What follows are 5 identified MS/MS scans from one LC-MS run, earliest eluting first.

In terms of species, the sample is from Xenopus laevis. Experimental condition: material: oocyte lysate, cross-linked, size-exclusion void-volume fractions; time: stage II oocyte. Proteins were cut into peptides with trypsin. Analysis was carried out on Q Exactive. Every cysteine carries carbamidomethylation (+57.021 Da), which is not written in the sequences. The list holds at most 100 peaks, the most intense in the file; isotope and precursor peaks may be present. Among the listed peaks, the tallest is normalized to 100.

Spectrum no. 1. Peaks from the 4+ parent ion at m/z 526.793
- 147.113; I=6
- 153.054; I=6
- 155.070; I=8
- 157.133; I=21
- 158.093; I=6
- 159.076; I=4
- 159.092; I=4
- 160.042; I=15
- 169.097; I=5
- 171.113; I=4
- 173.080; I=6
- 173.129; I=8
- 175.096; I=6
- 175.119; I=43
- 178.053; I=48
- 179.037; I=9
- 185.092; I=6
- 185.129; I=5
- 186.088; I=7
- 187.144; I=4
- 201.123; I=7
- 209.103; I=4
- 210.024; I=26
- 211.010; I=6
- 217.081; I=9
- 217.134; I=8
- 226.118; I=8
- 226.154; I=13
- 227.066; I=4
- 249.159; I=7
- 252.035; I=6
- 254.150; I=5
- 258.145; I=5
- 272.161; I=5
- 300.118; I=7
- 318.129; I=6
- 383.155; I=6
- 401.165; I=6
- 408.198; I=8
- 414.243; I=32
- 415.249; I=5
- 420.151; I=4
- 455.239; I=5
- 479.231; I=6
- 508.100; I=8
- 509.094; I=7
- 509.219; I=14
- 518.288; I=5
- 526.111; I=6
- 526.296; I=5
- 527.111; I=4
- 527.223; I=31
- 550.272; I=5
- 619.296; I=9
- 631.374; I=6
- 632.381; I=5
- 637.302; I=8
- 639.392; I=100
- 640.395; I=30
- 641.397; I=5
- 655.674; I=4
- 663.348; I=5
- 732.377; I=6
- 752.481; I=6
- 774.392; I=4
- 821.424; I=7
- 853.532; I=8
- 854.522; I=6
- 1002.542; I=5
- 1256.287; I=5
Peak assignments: 175.119 y1+ +R, 414.243 y4+ +PAA, 639.392 y6+ +PK, 752.481 y7+ +L, 853.532 y8+ +T, 408.198 b4+, 479.231 b5+ +A, 550.272 b6+ +A, 637.302 b7+ +S, 821.424 b9+ +LA, 158.093 y1-NH3+, 619.296 b7-H2O+, 732.377 b8-H2O+, 254.150 internal ASL-H2O, 272.161 internal ASL, 300.118 internal SET-H2O, 318.129 internal SET, 415.249 y4+ 13C, 640.395 y6+ 13C, 641.397 y6+ 13C2
Sequence: AQHAAASLALSETTLPKPAAR
Conf.: very high, 99%
Mods: none
Chemical formula: C91H154N28O29
Matched intensity: 43%
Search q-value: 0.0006

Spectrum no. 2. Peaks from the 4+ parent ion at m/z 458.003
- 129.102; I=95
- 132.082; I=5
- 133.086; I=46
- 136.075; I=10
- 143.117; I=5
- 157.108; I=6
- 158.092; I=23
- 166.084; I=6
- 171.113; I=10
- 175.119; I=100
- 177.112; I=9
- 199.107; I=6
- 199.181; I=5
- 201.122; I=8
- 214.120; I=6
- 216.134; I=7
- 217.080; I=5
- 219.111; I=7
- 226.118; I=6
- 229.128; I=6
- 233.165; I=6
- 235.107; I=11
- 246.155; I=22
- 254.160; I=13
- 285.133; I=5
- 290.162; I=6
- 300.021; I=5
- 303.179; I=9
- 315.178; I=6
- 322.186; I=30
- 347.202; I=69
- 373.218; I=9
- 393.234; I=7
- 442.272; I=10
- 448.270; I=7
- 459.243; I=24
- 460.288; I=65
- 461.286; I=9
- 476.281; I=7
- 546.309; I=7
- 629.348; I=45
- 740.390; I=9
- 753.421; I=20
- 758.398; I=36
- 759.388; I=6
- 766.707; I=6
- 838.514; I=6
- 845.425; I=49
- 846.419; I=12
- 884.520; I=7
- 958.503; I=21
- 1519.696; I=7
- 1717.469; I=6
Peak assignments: 175.119 y1+ +R, 322.186 y2+ +F, 629.348 y5+ +GLH, 315.178 y5++, 845.425 y7+ +SE, 958.503 y8+ +L, 171.113 b2+ +IG, 758.398 b8+, 157.108 y1-H2O+, 158.092 y1-NH3+, 740.390 b8-H2O+, 143.117 a2+, 214.120 internal GGV
Sequence: IGGVSKDTILSEGLHFR
Conf.: high, 90%
Mods: none
Chemical formula: C81H133N23O25
Matched intensity: 37%
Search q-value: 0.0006
Taxon: Xenopus laevis

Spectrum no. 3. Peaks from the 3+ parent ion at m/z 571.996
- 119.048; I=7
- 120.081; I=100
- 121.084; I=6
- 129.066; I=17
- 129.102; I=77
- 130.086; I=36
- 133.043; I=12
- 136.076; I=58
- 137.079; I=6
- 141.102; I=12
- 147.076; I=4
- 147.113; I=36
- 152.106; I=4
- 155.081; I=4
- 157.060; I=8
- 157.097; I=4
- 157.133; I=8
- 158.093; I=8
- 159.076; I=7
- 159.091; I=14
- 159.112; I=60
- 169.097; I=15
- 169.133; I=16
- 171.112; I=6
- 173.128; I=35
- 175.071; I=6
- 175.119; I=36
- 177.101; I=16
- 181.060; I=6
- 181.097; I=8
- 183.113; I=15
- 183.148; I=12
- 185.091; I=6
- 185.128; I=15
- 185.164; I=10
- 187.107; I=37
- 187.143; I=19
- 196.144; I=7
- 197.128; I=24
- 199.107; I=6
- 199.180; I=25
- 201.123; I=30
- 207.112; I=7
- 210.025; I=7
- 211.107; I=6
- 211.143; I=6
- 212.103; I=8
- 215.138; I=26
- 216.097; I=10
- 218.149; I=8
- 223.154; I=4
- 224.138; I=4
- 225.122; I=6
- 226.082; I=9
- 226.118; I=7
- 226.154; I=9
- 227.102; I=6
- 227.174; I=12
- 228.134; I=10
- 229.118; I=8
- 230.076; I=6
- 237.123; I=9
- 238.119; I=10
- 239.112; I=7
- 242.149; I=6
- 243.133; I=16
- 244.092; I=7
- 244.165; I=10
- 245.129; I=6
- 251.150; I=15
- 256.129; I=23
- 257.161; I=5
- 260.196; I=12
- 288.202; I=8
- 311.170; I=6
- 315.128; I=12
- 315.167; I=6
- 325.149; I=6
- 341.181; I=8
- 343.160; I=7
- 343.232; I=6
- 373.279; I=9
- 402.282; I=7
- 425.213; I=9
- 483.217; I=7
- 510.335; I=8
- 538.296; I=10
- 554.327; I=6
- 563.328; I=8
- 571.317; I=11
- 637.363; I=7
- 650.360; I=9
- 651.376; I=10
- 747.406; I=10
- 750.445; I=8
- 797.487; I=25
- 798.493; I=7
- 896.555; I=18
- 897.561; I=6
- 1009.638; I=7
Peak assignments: 147.113 y1+ +K, 260.196 y2+ +L, 373.279 y3+ +L, 187.143 y3++, 510.335 y4+ +H, 797.487 y7+ +SSL, 896.555 y8+ +V, 1009.638 y9+ +L, 187.107 b2+ +VS, 129.102 y1-H2O+, 130.086 y1-NH3+, 169.097 b2-H2O+, 256.129 b3-H2O+, 159.112 a2+, 425.213 internal SSLH, 798.493 y7+ 13C, 897.561 y8+ 13C
Sequence: VSSVSSSALVSSLHLLK
Conf.: very high, 99%
Mods: none
Chemical formula: C75H132N20O25
Matched intensity: 30%
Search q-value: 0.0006

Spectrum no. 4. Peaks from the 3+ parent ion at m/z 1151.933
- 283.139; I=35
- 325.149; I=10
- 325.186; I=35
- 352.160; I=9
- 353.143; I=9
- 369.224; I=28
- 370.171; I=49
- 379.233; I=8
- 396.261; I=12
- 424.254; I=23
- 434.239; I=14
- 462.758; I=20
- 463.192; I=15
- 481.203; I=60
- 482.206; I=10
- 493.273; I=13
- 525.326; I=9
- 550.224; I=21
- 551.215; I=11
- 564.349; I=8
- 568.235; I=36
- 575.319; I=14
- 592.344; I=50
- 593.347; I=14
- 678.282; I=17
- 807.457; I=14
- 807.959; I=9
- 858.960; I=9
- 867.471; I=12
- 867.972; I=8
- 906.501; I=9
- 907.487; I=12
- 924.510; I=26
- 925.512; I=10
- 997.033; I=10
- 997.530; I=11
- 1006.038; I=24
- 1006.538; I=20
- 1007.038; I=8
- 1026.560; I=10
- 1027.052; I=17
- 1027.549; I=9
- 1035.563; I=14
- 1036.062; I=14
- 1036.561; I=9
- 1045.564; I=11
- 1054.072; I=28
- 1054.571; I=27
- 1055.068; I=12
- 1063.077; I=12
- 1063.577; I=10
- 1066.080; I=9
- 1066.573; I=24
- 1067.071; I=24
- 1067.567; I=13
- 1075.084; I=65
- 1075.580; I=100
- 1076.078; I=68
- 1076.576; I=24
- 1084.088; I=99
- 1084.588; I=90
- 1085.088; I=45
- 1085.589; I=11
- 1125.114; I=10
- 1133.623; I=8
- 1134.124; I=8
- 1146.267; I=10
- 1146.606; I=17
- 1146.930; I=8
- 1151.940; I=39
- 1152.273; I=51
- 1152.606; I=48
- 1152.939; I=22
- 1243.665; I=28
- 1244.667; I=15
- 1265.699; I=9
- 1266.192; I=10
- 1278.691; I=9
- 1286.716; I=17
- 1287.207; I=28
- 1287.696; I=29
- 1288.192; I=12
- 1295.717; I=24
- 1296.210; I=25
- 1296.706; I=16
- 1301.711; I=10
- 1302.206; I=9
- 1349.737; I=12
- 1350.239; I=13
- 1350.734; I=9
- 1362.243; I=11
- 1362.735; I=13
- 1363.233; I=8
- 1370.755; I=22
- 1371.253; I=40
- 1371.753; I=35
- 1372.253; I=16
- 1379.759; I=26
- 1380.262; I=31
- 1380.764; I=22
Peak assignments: 369.224 y3+ +PPR, 525.326 y4+ +R, 924.510 y7+ +ENR, 462.758 y7++, 867.471 y15++, 1035.563 y19++, 1084.088 y20++ +P, 1133.623 y21++ +V, 1295.717 y24++ +PLN, 1379.759 y26++ +PA, 353.143 b4+, 481.203 b5+ +Q, 568.235 b6+ +S, 906.501 y7-H2O+, 907.487 y7-NH3+, 858.960 y15-NH3++, 1026.560 y19-H2O++, 1027.052 y19-NH3++, 1075.084 y20-H2O++, 1075.580 y20-NH3++, 1125.114 y21-NH3++, 1286.716 y24-H2O++, 1370.755 y26-H2O++, 463.192 b5-H2O+, 550.224 b6-H2O+, 678.282 b7-H2O+, 325.149 a4+, 1146.267 parent-NH3+++, 1151.940 parent+++, 283.139 internal GPQ, 325.186 internal PLN, 370.171 internal SGPQ, 379.233 internal PAPL, 424.254 internal PLNV, 434.239 internal PPPAA, 493.273 internal PAPLN, 592.344 internal PAPLNV, 482.206 b5+ 13C, 593.347 internal PAPLNV 13C, 867.972 y15++ 13C, 925.512 y7+ 13C, 1027.549 y19-NH3++ 13C, 1036.062 y19++ 13C, 1036.561 y19++ 13C2, 1076.078 y20-NH3++ 13C, 1076.576 y20-NH3++ 13C2, 1084.588 y20++ 13C, 1085.088 y20++ 13C2, 1085.589 y20++ 13C3, 1134.124 y21++ 13C, 1146.606 parent-NH3+++ 13C, 1152.273 parent+++ 13C, 1152.606 parent+++ 13C2, 1152.939 parent+++ 13C3, 1287.207 y24-H2O++ 13C, 1296.210 y24++ 13C, 1296.706 y24++ 13C2, 1371.253 y26-H2O++ 13C, 1371.753 y26-H2O++ 13C2, 1372.253 y26-H2O++ 13C3, 1380.262 y26++ 13C, 1380.764 y26++ 13C2
Sequence: (pyro)-QSGPQSQPAPLNVPPPAAPVLGTINDENRRPPR
Conf.: very high, 99%
Mods: cyclisation to pyroglutamate on the N-terminus
Chemical formula: C150H241N47O47
Matched intensity: 76%
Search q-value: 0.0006

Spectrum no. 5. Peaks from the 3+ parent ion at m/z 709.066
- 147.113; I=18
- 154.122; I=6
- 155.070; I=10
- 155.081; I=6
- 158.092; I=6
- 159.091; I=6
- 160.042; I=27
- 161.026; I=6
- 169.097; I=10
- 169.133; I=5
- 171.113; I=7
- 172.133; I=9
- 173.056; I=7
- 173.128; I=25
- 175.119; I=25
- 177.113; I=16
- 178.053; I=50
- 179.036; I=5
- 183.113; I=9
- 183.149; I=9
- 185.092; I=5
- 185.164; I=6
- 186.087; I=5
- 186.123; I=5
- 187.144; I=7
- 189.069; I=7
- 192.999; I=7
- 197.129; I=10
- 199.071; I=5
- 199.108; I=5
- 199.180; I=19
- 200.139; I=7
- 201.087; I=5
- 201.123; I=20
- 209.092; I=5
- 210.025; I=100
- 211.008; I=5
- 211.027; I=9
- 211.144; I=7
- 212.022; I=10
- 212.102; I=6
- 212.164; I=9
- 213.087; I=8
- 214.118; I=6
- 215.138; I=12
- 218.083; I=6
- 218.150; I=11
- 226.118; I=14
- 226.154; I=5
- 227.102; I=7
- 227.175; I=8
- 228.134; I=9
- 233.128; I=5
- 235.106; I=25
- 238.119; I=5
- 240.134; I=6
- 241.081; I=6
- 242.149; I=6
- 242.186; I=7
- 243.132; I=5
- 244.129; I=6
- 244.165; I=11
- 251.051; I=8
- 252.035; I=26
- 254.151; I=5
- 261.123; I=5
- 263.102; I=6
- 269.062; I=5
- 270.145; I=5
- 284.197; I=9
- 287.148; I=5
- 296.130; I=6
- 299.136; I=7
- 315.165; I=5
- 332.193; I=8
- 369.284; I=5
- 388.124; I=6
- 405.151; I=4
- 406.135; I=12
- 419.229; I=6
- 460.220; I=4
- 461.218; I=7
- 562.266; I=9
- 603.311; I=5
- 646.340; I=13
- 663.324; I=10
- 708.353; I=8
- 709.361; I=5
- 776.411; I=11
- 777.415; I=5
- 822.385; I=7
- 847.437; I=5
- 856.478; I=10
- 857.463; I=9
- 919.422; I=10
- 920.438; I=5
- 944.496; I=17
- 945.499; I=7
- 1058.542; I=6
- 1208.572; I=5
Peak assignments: 175.119 y1+ +R, 663.324 y5+, 776.411 y6+ +L, 847.437 y7+ +A, 944.496 y8+ +P, 1058.542 y9+ +N, 227.175 b2+ +LI, 284.197 b3+ +G, 158.092 y1-NH3+, 199.180 a2+, 777.415 y6+ 13C, 945.499 y8+ 13C
Sequence: LIGIITQSLQNPALCQVTR
Conf.: high, 90%
Mods: only the fixed ones
Chemical formula: C92H161N27O28S
Matched intensity: 13%
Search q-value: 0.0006